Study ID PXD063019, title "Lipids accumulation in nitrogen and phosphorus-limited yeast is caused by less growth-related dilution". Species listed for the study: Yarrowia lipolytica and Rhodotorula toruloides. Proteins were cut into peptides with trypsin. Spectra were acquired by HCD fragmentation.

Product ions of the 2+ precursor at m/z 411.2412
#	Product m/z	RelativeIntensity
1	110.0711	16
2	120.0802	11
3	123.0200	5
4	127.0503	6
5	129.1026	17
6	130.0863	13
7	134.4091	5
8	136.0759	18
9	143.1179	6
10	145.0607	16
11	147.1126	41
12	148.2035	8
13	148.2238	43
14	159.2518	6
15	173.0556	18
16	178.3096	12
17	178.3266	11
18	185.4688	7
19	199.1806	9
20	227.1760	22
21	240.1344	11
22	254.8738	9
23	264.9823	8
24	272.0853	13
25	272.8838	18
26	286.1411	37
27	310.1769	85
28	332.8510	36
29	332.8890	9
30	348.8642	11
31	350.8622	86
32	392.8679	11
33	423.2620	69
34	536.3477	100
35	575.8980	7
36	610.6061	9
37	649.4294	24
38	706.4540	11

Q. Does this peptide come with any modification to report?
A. No, there is none to report.

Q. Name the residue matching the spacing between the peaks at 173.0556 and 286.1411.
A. They sit 113.0855 apart, and that matches leucine or isoleucine (L/I) (residue mass 113.0841).

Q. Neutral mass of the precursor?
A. Computed: 820.468 Da. Method: (m/z − 1.00728) × 2.

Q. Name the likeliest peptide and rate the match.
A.
  DGLILYK [99%]

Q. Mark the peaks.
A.
ion	m/z
y1	147.1126
y2	310.1769
y3	423.2620
y4	536.3477
y5	649.4294
y6	706.4540
b2	173.0556
b3	286.1411
y1-H2O	129.1026
y1-NH3	130.0863
a2	145.0607
int LI-CO	199.1806
int LI	227.1760
Imm-Y	136.0759